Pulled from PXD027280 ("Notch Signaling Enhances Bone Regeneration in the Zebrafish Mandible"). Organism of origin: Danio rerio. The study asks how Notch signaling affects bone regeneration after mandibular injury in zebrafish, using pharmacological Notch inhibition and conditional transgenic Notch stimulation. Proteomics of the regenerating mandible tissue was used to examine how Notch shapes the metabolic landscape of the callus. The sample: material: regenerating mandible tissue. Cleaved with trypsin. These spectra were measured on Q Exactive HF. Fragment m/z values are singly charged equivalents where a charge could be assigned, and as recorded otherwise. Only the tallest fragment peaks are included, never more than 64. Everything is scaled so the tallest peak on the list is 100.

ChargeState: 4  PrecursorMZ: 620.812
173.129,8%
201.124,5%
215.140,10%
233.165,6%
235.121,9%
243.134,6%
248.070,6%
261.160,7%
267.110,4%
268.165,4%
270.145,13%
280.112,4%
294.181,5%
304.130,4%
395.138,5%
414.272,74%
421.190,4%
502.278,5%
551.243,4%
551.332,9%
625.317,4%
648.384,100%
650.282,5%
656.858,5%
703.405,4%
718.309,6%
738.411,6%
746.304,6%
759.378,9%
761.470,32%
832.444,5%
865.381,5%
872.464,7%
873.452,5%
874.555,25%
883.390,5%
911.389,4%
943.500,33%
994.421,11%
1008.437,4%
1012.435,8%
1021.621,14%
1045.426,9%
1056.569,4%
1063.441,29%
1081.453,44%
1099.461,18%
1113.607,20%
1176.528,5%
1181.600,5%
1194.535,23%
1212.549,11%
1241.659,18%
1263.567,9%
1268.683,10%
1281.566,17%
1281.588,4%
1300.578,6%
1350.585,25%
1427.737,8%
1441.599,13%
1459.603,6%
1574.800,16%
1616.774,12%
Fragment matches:
414.272 y4
551.332 y5
648.384 y6
761.470 y7
874.555 y8
1021.621 y9
1268.683 y11
267.110 b2
911.389 b7
1012.435 b8
1099.461 b9
1212.549 b10
1459.603 b12
746.304 b6-18
994.421 b8-18
1081.453 b9-18
1194.535 b10-18
1281.566 b11-18
1441.599 b12-18
883.390 a7
173.129 internal-SI-28
201.124 internal-SI
233.165 internal-FL-28
235.121 internal-PH
248.070 internal-SC(+57.02)
261.160 internal-FL
268.165 internal-PGL
395.138 internal-SC(+57.02)F
421.190 internal-C(+57.02)FL
502.278 internal-PHPGL
First choice: EHIHSC(+57.02)FTSISC(+57.02)FLLPHPGLK [almost certain, 99%]
Modified residues: carbamidomethylation on C6 and carbamidomethylation on C12; Intensity explained: 61%; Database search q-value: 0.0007; Protein match: Atlastin-3 isoform X1 (atl3, A0AC58H670); Protein's organism: Danio rerio; Neutral mass: 2479.219 Da; Order not fixed by the main ion series: E1-H2, I3-F7, S11-C12, P18-K21